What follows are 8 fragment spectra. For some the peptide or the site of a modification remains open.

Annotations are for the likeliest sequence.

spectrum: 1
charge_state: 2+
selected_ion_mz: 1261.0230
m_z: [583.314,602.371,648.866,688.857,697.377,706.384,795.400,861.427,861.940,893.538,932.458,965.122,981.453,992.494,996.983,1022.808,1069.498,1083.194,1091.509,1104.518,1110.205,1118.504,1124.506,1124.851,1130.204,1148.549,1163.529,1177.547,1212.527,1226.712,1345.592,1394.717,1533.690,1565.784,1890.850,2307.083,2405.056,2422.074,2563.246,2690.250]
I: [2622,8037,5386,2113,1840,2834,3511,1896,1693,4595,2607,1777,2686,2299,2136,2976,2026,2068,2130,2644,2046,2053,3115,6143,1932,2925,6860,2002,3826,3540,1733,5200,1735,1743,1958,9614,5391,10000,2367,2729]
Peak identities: y5 (583.314) | y7 +PD (795.400) | b10 (992.494) | y11-H3PO4 (1177.547) | b12-H3PO4 (1148.549)
ID: GLPNGPTHAFS[Phospho]SPSES[Phospho]PDSTVDR[Label:13C(6)]
Probability: 0.25
Lower-ranked matches: GLPNGPTHAFSS[Phospho]PSES[Phospho]PDSTVDR[Label:13C(6)] (confidence 0.25)
The doubt is over which residue is modified.

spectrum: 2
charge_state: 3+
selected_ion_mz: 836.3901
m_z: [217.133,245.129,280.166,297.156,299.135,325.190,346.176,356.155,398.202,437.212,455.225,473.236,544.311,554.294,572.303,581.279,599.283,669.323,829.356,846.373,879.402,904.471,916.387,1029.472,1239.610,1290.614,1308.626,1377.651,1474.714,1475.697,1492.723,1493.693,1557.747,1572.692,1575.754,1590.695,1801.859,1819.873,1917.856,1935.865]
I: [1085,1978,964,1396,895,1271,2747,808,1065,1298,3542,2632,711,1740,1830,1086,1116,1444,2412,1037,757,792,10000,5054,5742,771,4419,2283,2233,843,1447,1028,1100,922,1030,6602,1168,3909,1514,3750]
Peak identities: y3 +GSR[Label:13C(6)] (325.190) | y6 +SQE (669.323) | y7 +C[Carbamidomethyl] (829.356) | y8 +S (916.387) | y9 +L (1029.472) | y11 +PL (1239.610) | y14 +PSS[Phospho] (1590.695) | y15++ +T (846.373) | y17 +PF (1935.865) | b6 (473.236) | b7 +V (572.303) | y4-NH3 (437.212) | y12-H3PO4 (1308.626) | y14-H3PO4 (1492.723) | y14-H2O (1572.692) | y17-H2O (1917.856) | b4-H2O (297.156) | b6-H2O (455.225) | b7-H2O (554.294) | a7 (544.311) | internal-PF-CO (217.133) | internal-PF (245.129) | internal-PFT (346.176)
ID: GVSASAVPFTPSS[Phospho]PLLSC[Carbamidomethyl]SQEGSR[Label:13C(6)]
Probability: 0.75
Lower-ranked matches: GVSASAVPFT[Phospho]PSSPLLSC[Carbamidomethyl]SQEGSR[Label:13C(6)] (confidence 0.10); GVSASAVPFTPS[Phospho]SPLLSC[Carbamidomethyl]SQEGSR[Label:13C(6)] (confidence 0.05)
The doubt is over which residue is modified.

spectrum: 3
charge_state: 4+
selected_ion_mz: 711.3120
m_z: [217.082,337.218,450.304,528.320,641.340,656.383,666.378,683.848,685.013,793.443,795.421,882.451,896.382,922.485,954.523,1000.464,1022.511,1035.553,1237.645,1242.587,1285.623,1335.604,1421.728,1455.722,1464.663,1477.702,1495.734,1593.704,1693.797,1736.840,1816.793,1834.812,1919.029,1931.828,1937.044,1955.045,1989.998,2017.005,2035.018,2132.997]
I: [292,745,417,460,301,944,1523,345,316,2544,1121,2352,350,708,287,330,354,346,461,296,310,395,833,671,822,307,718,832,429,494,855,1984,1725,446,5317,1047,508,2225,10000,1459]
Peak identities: y2 +WK[Label:2H(4)] (337.218) | y3 +L (450.304) | y5 +SE (666.378) | y6 +E (795.421) | y7 +S (882.451) | b12 (1464.663) | b13 +E (1593.704) | y9-H3PO4 (1022.511) | b11-H3PO4 (1237.645) | b12-H3PO4++ (683.848) | b13-H3PO4 (1495.734) | b15-H3PO4++ (896.382)
ID: K[Label:2H(4)]S[Phospho]EDSLLR[Label:13C(6)]NSDEEES[Phospho]ASESELWK[Label:2H(4)]
Probability: 0.30
Lower-ranked matches: K[Label:2H(4)]SEDS[Phospho]LLR[Label:13C(6)]NSDEEES[Phospho]ASESELWK[Label:2H(4)] (confidence 0.30); K[Label:2H(4)]SEDSLLR[Label:13C(6)]NS[Phospho]DEEES[Phospho]ASESELWK[Label:2H(4)] (confidence 0.25)
The doubt is over which residue is modified.

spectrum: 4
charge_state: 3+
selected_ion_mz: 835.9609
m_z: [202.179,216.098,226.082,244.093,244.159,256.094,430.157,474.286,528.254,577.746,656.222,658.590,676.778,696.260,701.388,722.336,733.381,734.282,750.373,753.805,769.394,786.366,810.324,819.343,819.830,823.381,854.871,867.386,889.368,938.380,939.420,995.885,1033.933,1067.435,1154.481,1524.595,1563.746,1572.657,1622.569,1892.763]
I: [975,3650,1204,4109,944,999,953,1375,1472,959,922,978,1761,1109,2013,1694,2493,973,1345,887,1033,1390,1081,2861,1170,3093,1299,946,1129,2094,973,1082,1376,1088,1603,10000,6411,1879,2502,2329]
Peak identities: y4 (528.254) | y6 +GH (722.336) | y7 +T (823.381) | y10 +SED (1154.481) | y10++ (577.746) | y14 (1622.569) | b2 +NE (244.093) | y12-H3PO4++ (676.778) | y13-H3PO4++ (734.282) | y14-H3PO4 (1524.595) | y15-H3PO4++ (819.343) | y16-H3PO4++ (854.871) | y18-H3PO4++ (995.885) | b2-H2O (226.082) | a2 (216.098)
ID: NESSDS[Phospho]ALGDS[Phospho]ESEDTGHDMTR[Label:13C(6)]
Probability: 0.55
Lower-ranked matches: NESS[Phospho]DSALGDS[Phospho]ESEDTGHDMTR[Label:13C(6)] (confidence 0.25); NES[Phospho]SDSALGDS[Phospho]ESEDTGHDMTR[Label:13C(6)] (confidence 0.20)
The doubt is over which residue is modified.

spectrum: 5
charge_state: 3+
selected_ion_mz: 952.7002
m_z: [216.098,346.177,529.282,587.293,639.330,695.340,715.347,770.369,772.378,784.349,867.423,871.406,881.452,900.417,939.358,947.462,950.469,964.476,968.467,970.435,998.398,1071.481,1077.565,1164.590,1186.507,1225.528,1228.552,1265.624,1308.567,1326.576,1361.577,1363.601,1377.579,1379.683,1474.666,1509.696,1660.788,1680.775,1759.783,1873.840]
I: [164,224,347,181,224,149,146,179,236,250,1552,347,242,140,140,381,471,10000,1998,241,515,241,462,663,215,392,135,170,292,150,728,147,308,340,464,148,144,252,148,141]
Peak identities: y4 (529.282) | y6 +GE (715.347) | y7 +G (772.378) | y8 +S[Phospho] (939.358) | y9-H3PO4 (970.435) | y10-H3PO4 (1071.481) | y11-H3PO4 (1186.507)
ID: GQDT[Phospho]VAIEGFTDEEDTES[Phospho]GGEGQYR[Label:13C(6)]
Probability: 0.45
Lower-ranked matches: GQDTVAIEGFT[Phospho]DEEDTES[Phospho]GGEGQYR[Label:13C(6)] (confidence 0.40)
The doubt is over which residue is modified.

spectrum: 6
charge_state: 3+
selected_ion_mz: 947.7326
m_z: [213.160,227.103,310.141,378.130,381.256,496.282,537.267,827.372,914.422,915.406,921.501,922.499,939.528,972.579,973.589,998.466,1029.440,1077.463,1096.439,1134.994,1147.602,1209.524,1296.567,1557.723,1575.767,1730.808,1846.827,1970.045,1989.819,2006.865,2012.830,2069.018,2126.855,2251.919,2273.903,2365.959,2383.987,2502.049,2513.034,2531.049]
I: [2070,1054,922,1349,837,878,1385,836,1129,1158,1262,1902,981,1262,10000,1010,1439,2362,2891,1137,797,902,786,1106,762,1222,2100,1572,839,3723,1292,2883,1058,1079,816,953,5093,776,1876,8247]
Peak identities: y3 +ISR[Label:13C(6)] (381.256) | y4 +D (496.282) | y7 +SED (827.372) | y8 +S (914.422) | y9 +D (1029.440) | y16++ (915.406) | y19 +FC[Carbamidomethyl]D (2251.919) | b2 +LV (213.160) | y14-H3PO4 (1557.723) | y17-H3PO4 (1846.827) | y18-H3PO4 (2006.865) | y19-H3PO4++ (1077.463) | y20-H3PO4++ (1134.994) | y21-H3PO4 (2383.987) | y22-H3PO4 (2531.049) | internal-FDD (378.130)
ID: LVFDDFC[Carbamidomethyl]DSSNVS[Phospho]NK[Label:2H(4)]DSSEDDISR[Label:13C(6)]
Probability: 0.60
Lower-ranked matches: LVFDDFC[Carbamidomethyl]DSS[Phospho]NVSNK[Label:2H(4)]DSSEDDISR[Label:13C(6)] (confidence 0.20); LVFDDFC[Carbamidomethyl]DS[Phospho]SNVSNK[Label:2H(4)]DSSEDDISR[Label:13C(6)] (confidence 0.20)
The doubt is over which residue is modified.

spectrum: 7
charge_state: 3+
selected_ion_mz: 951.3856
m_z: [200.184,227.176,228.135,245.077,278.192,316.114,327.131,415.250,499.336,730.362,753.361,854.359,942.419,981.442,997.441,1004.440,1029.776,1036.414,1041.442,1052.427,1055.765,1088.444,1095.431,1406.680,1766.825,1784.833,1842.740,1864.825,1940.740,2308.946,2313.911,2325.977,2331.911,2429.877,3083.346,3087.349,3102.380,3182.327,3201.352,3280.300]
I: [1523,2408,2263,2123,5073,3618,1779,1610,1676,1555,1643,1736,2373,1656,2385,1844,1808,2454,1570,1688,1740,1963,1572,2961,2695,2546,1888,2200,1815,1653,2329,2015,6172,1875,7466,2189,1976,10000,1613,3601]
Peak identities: y4 (499.336) | y6 +SS[Phospho] (753.361) | y20 (2308.946) | b2 +ED (245.077) | b3 +A (316.114) | y19-H2O++ (1088.444) | y21-H3PO4 (2325.977) | b8-H2O (854.359)
ID: EDALDDNVSSSS[Phospho]VHDS[Phospho]PLASS[Phospho]PVRK
Probability: 0.20
Lower-ranked matches: EDALDDNVSSS[Phospho]SVHDS[Phospho]PLASS[Phospho]PVRK (confidence 0.10); EDALDDNVSS[Phospho]SSVHDS[Phospho]PLASS[Phospho]PVRK (confidence 0.10); EDALDDNVS[Phospho]SSSVHDS[Phospho]PLASS[Phospho]PVRK (confidence 0.05)
The doubt is over which residue is modified.

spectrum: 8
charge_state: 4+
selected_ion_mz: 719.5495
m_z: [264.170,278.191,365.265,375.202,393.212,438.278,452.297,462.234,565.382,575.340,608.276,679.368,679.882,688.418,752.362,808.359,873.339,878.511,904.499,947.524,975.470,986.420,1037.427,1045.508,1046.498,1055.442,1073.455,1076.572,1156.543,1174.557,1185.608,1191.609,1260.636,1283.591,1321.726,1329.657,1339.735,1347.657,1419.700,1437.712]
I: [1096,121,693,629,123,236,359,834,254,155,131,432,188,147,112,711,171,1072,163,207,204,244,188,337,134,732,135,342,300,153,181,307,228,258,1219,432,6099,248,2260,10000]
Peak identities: y4 (438.278) | y5 +H (575.340) | y6 +L (688.418) | y8 +TD (904.499) | y11 +GTE (1191.609) | b5 (608.276) | b7 +AE (808.359) | y12-H3PO4 (1260.636) | y13-H3PO4 (1347.657)
ID: LHNENAEMDSDSSSS[Phospho]GTETDLHGSLR[Label:13C(6)]
Probability: 0.35
Lower-ranked matches: LHNENAEMDSDSSS[Phospho]SGTETDLHGSLR[Label:13C(6)] (confidence 0.15); LHNENAEMDS[Phospho]DSSSSGTETDLHGSLR[Label:13C(6)] (confidence 0.10); LHNENAEMDSDSS[Phospho]SSGTETDLHGSLR[Label:13C(6)] (confidence 0.10)
The doubt is over which residue is modified.

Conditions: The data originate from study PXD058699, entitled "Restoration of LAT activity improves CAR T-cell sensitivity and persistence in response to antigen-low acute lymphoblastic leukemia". The biological source of the sample is Homo sapiens. The proteins had been digested by trypsin. The instrument in this experiment was Q Exactive HF-X. Fragments with a clear isotope pattern were recalculated as singly charged ions.